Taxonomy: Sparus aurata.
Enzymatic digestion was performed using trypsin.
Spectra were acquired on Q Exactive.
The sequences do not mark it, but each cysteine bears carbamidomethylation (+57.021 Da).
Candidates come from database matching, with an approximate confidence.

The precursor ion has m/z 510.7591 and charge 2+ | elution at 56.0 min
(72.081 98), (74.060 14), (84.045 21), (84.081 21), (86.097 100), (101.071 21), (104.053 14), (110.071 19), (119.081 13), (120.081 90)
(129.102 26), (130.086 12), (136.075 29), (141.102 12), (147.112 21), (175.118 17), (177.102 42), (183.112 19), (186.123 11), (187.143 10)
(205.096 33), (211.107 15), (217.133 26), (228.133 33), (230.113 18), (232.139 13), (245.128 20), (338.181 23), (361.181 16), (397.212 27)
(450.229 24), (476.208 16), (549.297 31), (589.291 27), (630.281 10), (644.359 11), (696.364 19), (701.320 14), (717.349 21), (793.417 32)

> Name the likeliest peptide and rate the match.
#1 GFVQLDEGR: firm

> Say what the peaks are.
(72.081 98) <imm(V)>, (74.060 14) <?>, (84.045 21) <imm(E-H2O)>, (84.081 21) <?>, (86.097 100) <imm(L/I)>, (101.071 21) <imm(Q)>, (104.053 14) <?>, (110.071 19) <?>, (119.081 13) <?>, (120.081 90) <imm(F)>
(129.102 26) <?>, (130.086 12) <?>, (136.075 29) <?>, (141.102 12) <?>, (147.112 21) <?>, (175.118 17) <y1>, (177.102 42) <a2>, (183.112 19) <?>, (186.123 11) <?>, (187.143 10) <?>
(205.096 33) <b2>, (211.107 15) <?>, (217.133 26) <?>, (228.133 33) <?>, (230.113 18) <?>, (232.139 13) <y2>, (245.128 20) <?>, (338.181 23) <?>, (361.181 16) <y3>, (397.212 27) <?>
(450.229 24) <?>, (476.208 16) <y4>, (549.297 31) <?>, (589.291 27) <y5>, (630.281 10) <?>, (644.359 11) <?>, (696.364 19) <?>, (701.320 14) <?>, (717.349 21) <y6>, (793.417 32) <?>
Another precursor seems to contribute: LNPFVTSSR (2+), giving 228.133 [b2], 450.229 [y4], 549.297 [y5], 696.364 [y6], 793.417 [y7]